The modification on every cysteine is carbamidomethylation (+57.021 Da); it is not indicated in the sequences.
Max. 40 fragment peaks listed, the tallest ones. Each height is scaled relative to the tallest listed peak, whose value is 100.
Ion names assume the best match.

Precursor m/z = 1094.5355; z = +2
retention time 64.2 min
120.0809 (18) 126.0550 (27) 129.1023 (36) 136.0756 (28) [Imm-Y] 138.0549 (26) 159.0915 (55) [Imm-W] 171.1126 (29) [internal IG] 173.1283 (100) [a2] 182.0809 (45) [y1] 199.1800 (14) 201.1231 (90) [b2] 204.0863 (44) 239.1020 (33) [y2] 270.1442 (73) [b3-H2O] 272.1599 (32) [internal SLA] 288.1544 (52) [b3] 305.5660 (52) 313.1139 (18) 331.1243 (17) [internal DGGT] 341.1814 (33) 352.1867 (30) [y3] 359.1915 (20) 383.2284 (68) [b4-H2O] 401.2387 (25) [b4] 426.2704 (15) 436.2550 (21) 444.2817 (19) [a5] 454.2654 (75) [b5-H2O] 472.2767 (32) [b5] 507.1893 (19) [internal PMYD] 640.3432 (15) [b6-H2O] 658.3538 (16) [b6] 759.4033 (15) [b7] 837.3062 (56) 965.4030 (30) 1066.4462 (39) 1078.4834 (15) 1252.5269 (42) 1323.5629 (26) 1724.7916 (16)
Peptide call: SISLAWTKPMYDGGTDIIGY (confidence 0.90)
Modifications: none
Formula: C100H150N22O31S
Mass error: +0.3 ppm
Share of listed intensity explained: 61%
Backbone bonds with an ion: 9 of 19
Taxon: Mus musculus
Neutral mass: 2187.056 Da
Peptide ends: one end was not made by the enzyme
Order not fixed by the main ion series: S1-I2, K8-I17

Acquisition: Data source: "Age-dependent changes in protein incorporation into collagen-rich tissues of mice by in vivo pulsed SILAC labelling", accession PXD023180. In terms of species, the sample is from Mus musculus. The sample: treatment: pulsed SILAC heavy lysine diet. The protease here was trypsin. The spectra were recorded with HCD fragmentation.